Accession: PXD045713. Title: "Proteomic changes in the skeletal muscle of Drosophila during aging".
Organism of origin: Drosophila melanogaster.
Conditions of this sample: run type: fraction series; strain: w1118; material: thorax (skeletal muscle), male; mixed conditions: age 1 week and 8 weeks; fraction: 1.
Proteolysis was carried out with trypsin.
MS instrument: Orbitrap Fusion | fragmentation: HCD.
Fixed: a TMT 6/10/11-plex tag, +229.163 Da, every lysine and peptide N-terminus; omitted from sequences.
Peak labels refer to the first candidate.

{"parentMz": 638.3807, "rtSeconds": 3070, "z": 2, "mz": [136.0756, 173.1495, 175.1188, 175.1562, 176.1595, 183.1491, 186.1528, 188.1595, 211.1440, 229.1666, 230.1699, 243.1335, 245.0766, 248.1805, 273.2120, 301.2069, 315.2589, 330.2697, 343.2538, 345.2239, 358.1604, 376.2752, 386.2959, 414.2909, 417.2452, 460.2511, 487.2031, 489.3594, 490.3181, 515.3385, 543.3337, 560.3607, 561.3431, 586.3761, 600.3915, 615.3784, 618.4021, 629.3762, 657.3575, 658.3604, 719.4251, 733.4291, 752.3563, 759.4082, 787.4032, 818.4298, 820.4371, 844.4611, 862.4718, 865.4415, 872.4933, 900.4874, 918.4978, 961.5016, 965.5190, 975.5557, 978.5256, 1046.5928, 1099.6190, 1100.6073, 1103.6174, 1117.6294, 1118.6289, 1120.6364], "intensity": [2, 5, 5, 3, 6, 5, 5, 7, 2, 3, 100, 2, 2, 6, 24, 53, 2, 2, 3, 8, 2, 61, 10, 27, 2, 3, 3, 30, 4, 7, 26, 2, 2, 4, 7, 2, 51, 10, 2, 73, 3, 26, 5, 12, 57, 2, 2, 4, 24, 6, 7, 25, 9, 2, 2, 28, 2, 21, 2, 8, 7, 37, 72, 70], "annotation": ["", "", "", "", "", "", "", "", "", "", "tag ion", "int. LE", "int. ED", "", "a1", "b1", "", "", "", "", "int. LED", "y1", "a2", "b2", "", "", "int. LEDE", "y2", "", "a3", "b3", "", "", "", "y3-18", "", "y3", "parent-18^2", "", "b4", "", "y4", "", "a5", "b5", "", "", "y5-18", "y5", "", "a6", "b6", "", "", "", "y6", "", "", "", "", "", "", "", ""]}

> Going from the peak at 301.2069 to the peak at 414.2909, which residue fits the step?
The difference is 113.0840, which corresponds to leucine or isoleucine (L/I), residue mass 113.0841.

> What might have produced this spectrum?
ALEDEIK - 0.99